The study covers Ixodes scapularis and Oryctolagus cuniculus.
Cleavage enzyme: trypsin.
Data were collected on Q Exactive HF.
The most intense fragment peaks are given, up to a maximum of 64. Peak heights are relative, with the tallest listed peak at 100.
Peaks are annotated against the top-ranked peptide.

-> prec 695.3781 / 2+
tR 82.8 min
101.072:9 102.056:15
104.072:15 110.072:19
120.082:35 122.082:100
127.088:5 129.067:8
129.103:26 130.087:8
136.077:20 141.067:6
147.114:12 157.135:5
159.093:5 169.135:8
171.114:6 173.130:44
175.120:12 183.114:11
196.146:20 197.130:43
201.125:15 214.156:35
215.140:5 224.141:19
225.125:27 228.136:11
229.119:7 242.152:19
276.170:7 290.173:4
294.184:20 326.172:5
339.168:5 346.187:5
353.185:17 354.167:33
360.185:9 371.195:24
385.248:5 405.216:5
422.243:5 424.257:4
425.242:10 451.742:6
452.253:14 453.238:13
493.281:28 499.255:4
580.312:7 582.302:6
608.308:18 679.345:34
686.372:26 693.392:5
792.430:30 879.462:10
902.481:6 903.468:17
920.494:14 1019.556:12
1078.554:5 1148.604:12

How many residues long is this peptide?
The peptide is 12 residues long.

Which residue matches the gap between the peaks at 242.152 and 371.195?
Subtraction gives 129.043, which matches the residue mass of glutamate (E) (129.043).

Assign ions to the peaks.
120.082 [F immonium], 214.156 [a2], 679.345 [y6], 354.167 [b3-NH3], 792.430 [y7], 493.281 [y4], 225.125 [b2-NH3], 686.372 [precursor-H2O^2+], 129.103 [y1-H2O], 371.195 [b3], 294.184 [y2], 242.152 [b2], 224.141 [b2-H2O], 608.308 [y5], 903.468 [y8-NH3], 353.185 [b3-H2O], 102.056 [E immonium], 201.125 [EV-CO internal], 452.253 [b4-H2O], 920.494 [y8], 453.238 [b4-NH3], 1019.556 [y9], 1148.604 [y10], 147.114 [y1], 228.136 [VQ internal], 879.462 [b8-H2O], 101.072 [a1], 130.087 [y1-NH3], 276.170 [y2-H2O], 580.312 [b5-H2O], 229.119 [EV internal], 451.742 [y8-H2O^2+], 902.481 [y8-H2O], 405.216 [y3-NH3], 422.243 [y3], 1078.554 [b10-H2O], 693.392 [b6-H2O]

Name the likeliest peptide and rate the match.
QLEVQLADAQFK, 0.99

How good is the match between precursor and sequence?
The m/z calculates to 695.3723, so the error is +8.4 ppm.

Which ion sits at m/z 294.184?
The peak at m/z 294.184 comes from y2, that is, the last 2 residues (FK), charge 1+.

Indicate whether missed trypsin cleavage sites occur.
No, none.

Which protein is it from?
Putative myosin class i heavy chain (A0A4D5S0C3, Ixodes scapularis), residues 1246 to 1257; it is shared, with other genes numbering 1.